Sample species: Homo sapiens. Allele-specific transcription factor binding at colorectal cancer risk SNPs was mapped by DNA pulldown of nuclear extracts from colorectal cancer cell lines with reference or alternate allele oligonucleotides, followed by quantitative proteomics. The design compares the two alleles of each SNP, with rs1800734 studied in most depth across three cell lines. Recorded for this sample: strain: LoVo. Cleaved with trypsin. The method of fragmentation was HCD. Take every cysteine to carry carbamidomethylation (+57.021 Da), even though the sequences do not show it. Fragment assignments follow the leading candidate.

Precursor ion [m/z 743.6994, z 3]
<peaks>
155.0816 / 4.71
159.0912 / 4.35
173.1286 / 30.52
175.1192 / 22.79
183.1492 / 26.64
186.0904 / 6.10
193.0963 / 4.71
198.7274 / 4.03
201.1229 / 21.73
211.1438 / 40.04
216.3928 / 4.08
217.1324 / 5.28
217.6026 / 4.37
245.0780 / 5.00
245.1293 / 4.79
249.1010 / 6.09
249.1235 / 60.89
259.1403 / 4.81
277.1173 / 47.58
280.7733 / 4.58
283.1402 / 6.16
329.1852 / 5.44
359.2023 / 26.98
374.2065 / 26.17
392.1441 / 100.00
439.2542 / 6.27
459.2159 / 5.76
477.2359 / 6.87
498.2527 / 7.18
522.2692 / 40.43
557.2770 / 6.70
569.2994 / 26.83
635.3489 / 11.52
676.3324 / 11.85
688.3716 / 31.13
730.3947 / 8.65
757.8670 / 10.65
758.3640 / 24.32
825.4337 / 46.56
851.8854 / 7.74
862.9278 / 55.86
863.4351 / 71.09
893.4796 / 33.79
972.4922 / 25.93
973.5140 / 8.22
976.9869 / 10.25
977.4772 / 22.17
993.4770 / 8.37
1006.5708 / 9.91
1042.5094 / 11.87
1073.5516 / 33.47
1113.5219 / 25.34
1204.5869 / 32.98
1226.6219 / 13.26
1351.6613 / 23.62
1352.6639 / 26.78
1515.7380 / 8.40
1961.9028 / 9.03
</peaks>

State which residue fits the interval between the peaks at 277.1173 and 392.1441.
The distance between the peaks is 115.0268, which fits the residue mass of aspartate (D), 115.0269.

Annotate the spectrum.
175.1192 -> y1+; 688.3716 -> y6+; 825.4337 -> y7+; 972.4922 -> y8+; 1073.5516 -> y9+; 1204.5869 -> y10+; 1351.6613 -> y11+; 676.3324 -> y11++; 757.8670 -> y12++; 862.9278 -> y14++; 976.9869 -> y16++; 277.1173 -> b2+; 392.1441 -> b3+; 249.1235 -> a2+; 173.1286 -> internal SI-CO; 183.1492 -> internal LP-CO; 201.1229 -> internal SI; 211.1438 -> internal LP; 245.0780 -> internal ED; 374.2065 -> internal PLY; 439.2542 -> internal DLPL; 863.4351 -> y14++ 13C; 1352.6639 -> y11+ 13C

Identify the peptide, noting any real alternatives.
- FEDLPLYFMTFHGQQSIR - very strong, 99%